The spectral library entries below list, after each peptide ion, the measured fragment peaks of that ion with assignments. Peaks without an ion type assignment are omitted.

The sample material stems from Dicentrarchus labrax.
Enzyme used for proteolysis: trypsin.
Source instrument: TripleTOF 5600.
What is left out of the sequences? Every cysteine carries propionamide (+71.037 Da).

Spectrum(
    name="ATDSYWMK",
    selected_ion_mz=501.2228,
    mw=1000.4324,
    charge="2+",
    mz=np.array([145.098, 173.091, 270.110, 348.120, 366.130, 464.235, 627.292, 714.332, 811.335, 829.349, 930.398]),
    h=np.array([19, 11, 15, 11, 7, 11, 15, 48, 11, 100, 15]),
    annotation=["a2", "b2", "b3-H2O", "internal-DSY-H2O", "internal-DSY", "y3", "y4", "y5", "y6-H2O", "y6", "y7"]
)
How sure: 0.99

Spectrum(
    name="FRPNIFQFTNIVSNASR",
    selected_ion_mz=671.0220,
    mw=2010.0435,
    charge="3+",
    mz=np.array([120.081, 245.128, 262.147, 287.150, 447.233, 452.246, 525.772, 534.268, 576.297, 624.311, 628.359, 633.337, 746.413, 775.425, 843.426, 860.462, 903.500, 961.502, 1050.549, 1378.749]),
    h=np.array([7, 9, 7, 15, 9, 15, 11, 56, 9, 11, 20, 100, 18, 28, 7, 37, 39, 22, 15, 13]),
    annotation=["imm(F)", "y2-NH3", "y2", "b2-NH3", "y4", "b7^2", "b8^2", "y5", "b9^2", "b10-H2O^2", "b5", "y6", "y7", "b6", "y8-NH3", "y8", "b7", "y9", "b8", "b11"]
)
How sure: 0.99